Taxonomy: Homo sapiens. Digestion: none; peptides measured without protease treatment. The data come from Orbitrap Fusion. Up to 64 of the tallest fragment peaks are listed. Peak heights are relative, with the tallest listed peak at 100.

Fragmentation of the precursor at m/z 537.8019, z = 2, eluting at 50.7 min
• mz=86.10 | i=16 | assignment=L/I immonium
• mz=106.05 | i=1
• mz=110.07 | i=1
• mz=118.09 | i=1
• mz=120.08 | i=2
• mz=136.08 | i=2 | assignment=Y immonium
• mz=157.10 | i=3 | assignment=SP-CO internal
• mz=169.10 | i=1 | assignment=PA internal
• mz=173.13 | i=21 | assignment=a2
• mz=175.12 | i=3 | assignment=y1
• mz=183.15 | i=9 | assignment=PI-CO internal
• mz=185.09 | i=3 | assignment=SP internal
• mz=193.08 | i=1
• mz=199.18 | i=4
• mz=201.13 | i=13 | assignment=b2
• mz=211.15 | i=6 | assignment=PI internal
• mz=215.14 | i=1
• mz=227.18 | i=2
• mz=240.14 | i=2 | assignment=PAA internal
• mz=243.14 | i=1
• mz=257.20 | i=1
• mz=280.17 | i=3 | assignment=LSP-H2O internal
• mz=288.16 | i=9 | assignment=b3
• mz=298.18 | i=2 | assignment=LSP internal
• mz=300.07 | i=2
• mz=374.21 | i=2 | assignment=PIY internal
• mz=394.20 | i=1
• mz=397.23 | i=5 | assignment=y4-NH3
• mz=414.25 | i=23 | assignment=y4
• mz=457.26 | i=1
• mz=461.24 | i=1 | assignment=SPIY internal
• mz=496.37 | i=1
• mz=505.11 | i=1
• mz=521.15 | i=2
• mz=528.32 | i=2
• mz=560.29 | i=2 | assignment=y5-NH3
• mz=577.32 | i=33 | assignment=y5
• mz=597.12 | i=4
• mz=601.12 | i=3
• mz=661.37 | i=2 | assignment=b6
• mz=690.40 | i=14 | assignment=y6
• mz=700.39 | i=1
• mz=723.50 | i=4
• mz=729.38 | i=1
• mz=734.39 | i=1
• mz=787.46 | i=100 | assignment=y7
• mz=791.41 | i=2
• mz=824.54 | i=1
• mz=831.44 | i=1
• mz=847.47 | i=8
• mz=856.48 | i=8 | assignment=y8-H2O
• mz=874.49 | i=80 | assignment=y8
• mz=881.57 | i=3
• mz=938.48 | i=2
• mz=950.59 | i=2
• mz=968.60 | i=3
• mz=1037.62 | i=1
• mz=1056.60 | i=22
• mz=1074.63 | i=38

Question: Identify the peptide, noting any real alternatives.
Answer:
#1 SLSPIYPAAR [0.99]
Likely also present: LLLRVQTGSS/2 at m/z 537.32, with y1 106.05; y2 193.08; b2 227.18; b4 496.37; b6 723.50; y7 734.39; b7 824.54; y8 847.47; b8 881.57; b9 968.60